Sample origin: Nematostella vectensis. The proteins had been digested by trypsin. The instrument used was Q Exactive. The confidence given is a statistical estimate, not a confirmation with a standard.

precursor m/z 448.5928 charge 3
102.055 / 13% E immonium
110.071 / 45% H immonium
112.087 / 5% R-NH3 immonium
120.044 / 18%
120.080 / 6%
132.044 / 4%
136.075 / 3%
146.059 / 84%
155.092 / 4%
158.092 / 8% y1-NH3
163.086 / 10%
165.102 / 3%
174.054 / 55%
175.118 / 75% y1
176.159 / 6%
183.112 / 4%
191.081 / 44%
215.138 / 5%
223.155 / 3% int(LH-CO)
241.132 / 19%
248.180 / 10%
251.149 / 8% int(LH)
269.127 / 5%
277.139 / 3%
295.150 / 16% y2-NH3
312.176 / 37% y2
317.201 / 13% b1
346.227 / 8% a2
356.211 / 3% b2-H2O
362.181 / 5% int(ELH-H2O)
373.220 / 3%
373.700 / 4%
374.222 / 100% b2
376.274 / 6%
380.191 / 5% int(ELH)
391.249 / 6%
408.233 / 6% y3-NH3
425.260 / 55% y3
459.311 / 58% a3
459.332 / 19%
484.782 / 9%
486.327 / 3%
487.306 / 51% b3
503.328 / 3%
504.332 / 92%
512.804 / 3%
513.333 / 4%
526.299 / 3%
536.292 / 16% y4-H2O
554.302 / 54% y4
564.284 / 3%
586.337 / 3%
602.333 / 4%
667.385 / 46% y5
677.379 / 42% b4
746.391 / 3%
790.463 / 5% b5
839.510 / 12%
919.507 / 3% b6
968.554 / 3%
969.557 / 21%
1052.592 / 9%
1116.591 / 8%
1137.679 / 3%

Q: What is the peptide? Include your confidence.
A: [+229.1629]-SGIW[+3.9949]LELHR
Match confidence: 90%

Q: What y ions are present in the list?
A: y1, y2, y3, y4 and y5.

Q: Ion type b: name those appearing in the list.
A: b1, b2, b3, b4, b5 and b6.

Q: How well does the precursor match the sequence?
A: The theoretical value, m/z 448.5926, yields a relative error of +0.4 ppm.